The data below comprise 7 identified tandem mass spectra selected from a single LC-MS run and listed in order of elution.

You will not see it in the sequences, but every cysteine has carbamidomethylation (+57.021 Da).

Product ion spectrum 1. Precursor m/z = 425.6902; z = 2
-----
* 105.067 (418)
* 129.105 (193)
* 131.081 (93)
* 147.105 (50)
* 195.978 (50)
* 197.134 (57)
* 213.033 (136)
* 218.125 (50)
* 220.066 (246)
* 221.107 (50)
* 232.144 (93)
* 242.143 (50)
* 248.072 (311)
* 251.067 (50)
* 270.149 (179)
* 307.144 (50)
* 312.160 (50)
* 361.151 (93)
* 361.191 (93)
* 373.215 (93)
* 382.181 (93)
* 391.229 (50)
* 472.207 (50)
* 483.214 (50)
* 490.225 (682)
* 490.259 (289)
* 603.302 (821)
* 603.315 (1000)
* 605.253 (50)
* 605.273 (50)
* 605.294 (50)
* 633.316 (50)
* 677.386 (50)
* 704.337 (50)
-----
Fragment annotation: {"220.066": "a2", "232.144": "y2", "248.072": "b2", "361.151": "b3", "361.191": "y3", "382.181": "y6++", "472.207": "y4-H2O", "490.225": "y4", "603.315": "y5"}
Candidate: SCIEEGR (confidence 99%)
Mods: only the fixed ones | Calculated monoisotopic mass: 849.3651 Da | Precursor mass error: +0.9 ppm | Explained intensity: 46% | Neutral mass: 849.366 Da | Residues whose order the peaks leave open: G6-R7

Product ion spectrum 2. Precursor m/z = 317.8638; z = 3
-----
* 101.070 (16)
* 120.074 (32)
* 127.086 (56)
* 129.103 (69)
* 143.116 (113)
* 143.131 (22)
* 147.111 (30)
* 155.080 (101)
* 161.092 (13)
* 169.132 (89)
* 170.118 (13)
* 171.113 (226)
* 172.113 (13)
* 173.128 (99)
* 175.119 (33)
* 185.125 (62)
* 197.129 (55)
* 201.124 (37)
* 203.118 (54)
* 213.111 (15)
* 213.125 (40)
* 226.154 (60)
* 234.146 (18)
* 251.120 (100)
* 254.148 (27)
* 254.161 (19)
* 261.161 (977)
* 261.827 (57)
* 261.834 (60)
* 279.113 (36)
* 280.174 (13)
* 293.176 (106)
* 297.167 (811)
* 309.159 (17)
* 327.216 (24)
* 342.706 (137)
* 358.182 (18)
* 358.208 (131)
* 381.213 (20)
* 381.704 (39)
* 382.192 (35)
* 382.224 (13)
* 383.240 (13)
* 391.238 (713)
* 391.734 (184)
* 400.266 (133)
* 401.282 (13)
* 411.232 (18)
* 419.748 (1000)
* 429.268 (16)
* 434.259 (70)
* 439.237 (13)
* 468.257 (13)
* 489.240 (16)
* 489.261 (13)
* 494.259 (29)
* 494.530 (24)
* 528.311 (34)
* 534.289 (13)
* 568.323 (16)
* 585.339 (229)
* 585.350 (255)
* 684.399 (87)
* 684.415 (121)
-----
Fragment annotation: {"101.070": "Q immonium", "127.086": "internal-GP-CO", "143.116": "a2", "155.080": "internal-GP", "169.132": "internal-PV-CO", "171.113": "b2", "172.113": "b2 M+1", "175.119": "y1", "197.129": "internal-PV", "226.154": "internal-PK", "254.148": "internal-GPV", "261.161": "y7+++", "293.176": "y5++", "342.706": "y6++", "383.240": "y3-NH3", "391.238": "y7++", "391.734": "y7++ M+1", "400.266": "y3", "411.232": "y8-NH3++", "419.748": "y8++", "568.323": "y5-NH3", "585.350": "y5", "684.415": "y6"}
Candidate: LGPVGQPKR (confidence 99%)
Mods: none | Calculated monoisotopic mass: 950.5661 Da | Precursor mass error: +3.6 ppm | Explained intensity: 64% | Neutral mass: 950.570 Da | Residues whose order the peaks leave open: G5-Q6, P7-K8

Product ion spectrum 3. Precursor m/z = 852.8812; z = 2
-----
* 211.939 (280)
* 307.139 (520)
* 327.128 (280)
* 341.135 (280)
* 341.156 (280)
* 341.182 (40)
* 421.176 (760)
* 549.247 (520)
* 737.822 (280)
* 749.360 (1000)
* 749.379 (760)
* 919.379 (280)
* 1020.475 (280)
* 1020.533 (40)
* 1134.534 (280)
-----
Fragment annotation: {"307.139": "y2", "327.128": "internal-DPN", "421.176": "y3", "549.247": "y4", "737.822": "y13++", "749.360": "y6", "1020.533": "y9", "1134.534": "y10"}
Candidate: DDPNENTGISIQNCK (confidence 90%)
Mods: only the fixed ones | Calculated monoisotopic mass: 1703.7421 Da | Precursor mass error: +3.4 ppm | Explained intensity: 63% | Neutral mass: 1703.748 Da | Residues whose order the peaks leave open: P3-E5, T7-I9, S10-I11, C14-K15

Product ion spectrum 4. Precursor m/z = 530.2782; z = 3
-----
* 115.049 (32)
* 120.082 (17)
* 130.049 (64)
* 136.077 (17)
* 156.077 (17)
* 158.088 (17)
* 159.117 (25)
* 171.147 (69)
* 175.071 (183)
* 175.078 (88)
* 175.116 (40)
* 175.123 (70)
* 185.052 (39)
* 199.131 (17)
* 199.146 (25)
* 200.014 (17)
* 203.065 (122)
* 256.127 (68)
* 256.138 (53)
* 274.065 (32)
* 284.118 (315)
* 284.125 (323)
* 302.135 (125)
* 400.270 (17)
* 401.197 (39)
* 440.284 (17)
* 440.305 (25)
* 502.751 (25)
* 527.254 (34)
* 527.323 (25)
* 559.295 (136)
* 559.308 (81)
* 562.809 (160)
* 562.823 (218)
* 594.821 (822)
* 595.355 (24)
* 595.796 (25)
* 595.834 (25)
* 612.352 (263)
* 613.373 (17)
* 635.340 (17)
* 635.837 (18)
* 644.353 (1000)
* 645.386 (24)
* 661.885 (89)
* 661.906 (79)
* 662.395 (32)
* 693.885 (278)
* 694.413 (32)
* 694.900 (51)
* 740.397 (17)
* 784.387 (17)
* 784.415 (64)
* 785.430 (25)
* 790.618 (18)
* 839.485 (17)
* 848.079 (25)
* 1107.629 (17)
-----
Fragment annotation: {"158.088": "y1-NH3", "171.147": "internal-VV-CO", "175.071": "a2", "175.116": "y1", "185.052": "b2-H2O", "199.146": "internal-VV", "203.065": "b2", "284.125": "b3-H2O", "302.135": "b3", "401.197": "b4", "502.751": "y8++", "559.295": "y9++", "562.823": "y10-CH4SO++", "594.821": "y10++", "612.352": "y11-CH4SO++", "635.340": "y11-H2O++", "635.837": "y11-NH3++", "644.353": "y11++", "661.885": "y12-CH4SO++", "662.395": "y12-CH4SO++ M+1", "693.885": "y12++", "784.415": "y7-CH4SO", "785.430": "y7-CH4SO M+1"}
Candidate: DSVVALRGPSWM[+15.9949]VR (confidence 90%)
Mods: oxidation on M12 | Calculated monoisotopic mass: 1587.8191 Da | Precursor mass error: -4.0 ppm | Explained intensity: 72% | Neutral mass: 1587.813 Da | Residues whose order the peaks leave open: D1-S2, R7-V13

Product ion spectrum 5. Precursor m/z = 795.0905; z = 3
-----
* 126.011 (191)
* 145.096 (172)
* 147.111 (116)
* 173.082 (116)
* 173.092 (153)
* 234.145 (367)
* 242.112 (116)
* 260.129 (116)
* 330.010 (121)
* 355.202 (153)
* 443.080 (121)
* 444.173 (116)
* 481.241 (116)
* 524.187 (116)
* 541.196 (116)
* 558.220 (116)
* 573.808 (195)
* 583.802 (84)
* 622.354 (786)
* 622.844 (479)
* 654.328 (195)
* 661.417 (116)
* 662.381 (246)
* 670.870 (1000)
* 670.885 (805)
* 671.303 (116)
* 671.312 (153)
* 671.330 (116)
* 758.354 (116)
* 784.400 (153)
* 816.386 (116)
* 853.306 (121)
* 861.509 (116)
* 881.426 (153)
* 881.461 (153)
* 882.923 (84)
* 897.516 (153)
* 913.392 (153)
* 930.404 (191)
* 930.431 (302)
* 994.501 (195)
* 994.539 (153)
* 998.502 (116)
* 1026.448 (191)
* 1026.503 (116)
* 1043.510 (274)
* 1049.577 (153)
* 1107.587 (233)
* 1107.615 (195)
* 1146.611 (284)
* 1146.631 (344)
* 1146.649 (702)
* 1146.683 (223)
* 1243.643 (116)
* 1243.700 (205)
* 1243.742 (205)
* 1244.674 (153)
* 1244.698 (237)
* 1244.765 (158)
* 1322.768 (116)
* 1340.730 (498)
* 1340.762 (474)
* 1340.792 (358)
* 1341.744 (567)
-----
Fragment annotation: {"145.096": "a2", "147.111": "y1", "173.092": "b2", "234.145": "y2", "242.112": "b3-H2O", "260.129": "b3", "355.202": "b4-H2O", "573.808": "y11++", "622.354": "y12++", "662.381": "y13-NH3++", "670.870": "y13++", "816.386": "b9", "861.509": "y8", "913.392": "b10-NH3", "930.431": "b10", "1026.503": "b11-NH3", "1043.510": "b11", "1049.577": "y10", "1146.631": "y11", "1243.700": "y12", "1244.698": "y12 M+1", "1322.768": "y13-H2O", "1340.730": "y13", "1341.744": "y13 M+1"}
Candidate: TASLSGANNNIPPPTSSLSNLISK (confidence 90%)
Mods: none | Calculated monoisotopic mass: 2382.2391 Da | Precursor mass error: +4.4 ppm | Explained intensity: 45% | Neutral mass: 2382.250 Da | Residues whose order the peaks leave open: T1-A2, L4-N9, T15-S16, S17-I22

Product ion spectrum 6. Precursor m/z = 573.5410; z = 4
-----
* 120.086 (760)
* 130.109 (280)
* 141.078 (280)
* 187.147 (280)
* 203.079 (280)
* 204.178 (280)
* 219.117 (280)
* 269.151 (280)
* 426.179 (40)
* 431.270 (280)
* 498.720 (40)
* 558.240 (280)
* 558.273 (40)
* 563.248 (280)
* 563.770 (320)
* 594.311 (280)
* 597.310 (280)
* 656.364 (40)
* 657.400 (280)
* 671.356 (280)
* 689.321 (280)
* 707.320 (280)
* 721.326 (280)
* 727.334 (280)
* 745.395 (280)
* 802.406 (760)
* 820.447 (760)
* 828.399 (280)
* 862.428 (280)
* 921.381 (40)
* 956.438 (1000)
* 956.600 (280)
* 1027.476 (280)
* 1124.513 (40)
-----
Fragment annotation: {"689.321": "b6-H2O", "707.320": "b6", "727.334": "y7", "802.406": "b7-H2O", "820.447": "b7", "828.399": "y8", "956.438": "y10", "1027.476": "y11", "1124.513": "y12"}
Candidate: M[+15.9949]TPFTLIVTFPAGATEGHAEGK (confidence 90%)
Mods: oxidation on M1 | Calculated monoisotopic mass: 2290.1304 Da | Precursor mass error: +2.0 ppm | Explained intensity: 39% | Neutral mass: 2290.135 Da | Residues whose order the peaks leave open: M1-L6, V8-F10, G13-A14, E16-K22

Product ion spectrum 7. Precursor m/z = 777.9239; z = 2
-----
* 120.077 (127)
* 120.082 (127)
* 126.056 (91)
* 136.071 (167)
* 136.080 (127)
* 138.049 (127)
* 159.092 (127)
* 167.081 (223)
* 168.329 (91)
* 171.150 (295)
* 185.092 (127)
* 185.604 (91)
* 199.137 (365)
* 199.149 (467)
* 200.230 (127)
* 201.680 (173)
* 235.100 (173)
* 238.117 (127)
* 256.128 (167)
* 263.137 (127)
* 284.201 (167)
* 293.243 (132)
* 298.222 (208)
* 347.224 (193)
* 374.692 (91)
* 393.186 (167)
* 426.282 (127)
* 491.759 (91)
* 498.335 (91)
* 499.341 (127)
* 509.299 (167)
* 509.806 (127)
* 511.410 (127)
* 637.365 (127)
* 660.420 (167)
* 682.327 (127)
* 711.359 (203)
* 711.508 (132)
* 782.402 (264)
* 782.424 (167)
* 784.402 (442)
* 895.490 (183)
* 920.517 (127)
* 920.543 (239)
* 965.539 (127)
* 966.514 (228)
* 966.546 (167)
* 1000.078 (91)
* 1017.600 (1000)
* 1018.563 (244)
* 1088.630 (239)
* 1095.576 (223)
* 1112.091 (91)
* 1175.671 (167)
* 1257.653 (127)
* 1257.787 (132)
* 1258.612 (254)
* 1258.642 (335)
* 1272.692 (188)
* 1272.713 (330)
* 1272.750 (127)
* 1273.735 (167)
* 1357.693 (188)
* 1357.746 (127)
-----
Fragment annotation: {"136.080": "Y immonium", "171.150": "a2", "199.149": "b2", "298.222": "b3", "347.224": "y3", "965.539": "y9", "1257.653": "y11"}
Candidate: VVVYEAIAYAESLK (confidence 90%)
Mods: none | Calculated monoisotopic mass: 1553.8341 Da | Precursor mass error: -0.6 ppm | Explained intensity: 13% | Neutral mass: 1553.833 Da | Residues whose order the peaks leave open: Y4-E5, A6-E11, S12-K14

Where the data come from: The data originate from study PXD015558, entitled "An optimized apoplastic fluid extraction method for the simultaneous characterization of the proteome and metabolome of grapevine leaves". Taxonomy: Vitis vinifera. The study optimises a vacuum-infiltration-centrifugation method to extract apoplastic fluid from grapevine leaves for simultaneous proteome and metabolome profiling. Two cultivars, Trincadeira and Regent, were sampled from clonal plants. Proteins were fractionated by 1D gel and digested in-gel. Apoplastic fluid from vacuum-infiltrated leaves; proteins precipitated with ammonium acetate in methanol, separated by 1D gel into two fractions, in-gel trypsin digestion; nanoLC425 Eksigent coupled to a TripleTOF 6600, search against NCBI Vitis vinifera. enzyme=trypsin. Recorded on TripleTOF 6600.